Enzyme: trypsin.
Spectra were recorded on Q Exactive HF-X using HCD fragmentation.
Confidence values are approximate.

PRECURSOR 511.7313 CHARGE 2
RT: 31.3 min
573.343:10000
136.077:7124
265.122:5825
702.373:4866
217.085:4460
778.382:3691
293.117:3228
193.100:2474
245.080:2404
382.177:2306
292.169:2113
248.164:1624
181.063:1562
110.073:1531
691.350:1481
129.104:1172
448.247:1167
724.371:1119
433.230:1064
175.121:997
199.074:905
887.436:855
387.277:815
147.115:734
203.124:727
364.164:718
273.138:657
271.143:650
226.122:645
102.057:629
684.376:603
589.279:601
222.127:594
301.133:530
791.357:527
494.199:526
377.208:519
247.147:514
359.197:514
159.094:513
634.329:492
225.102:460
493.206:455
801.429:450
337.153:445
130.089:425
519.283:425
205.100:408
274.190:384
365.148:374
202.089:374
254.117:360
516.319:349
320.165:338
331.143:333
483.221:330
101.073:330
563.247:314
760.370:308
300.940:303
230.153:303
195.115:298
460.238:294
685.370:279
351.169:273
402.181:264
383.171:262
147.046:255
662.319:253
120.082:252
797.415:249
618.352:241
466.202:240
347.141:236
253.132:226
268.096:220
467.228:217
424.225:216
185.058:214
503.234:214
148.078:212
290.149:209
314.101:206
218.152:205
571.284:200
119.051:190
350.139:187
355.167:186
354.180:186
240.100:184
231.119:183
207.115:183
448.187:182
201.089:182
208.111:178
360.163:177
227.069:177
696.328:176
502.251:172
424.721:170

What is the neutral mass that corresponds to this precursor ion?
It comes to 1021.448 Da, via (m/z − 1.00728) × 2.

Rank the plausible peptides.
1. DESGWAETK, 99%

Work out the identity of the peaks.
{"y1": 147.115, "y2": 248.164, "y3": 377.208, "y4": 448.247, "y5": 634.329, "y6": 691.350, "y7": 778.382, "b2": 245.080, "y1-H2O": 129.104, "y1-NH3": 130.089, "y2-H2O": 230.153, "y3-H2O": 359.197, "y7-H2O": 760.370, "b2-H2O": 227.069, "b3-H2O": 314.101, "a2": 217.085, "int SGW": 331.143, "int SGWA": 402.181, "imm. E": 102.057, "imm. W": 159.094}

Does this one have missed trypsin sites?
There are none.

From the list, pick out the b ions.
b2.

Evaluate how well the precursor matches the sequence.
Compared with the calculated m/z (511.7249), the error amounts to +12.5 ppm.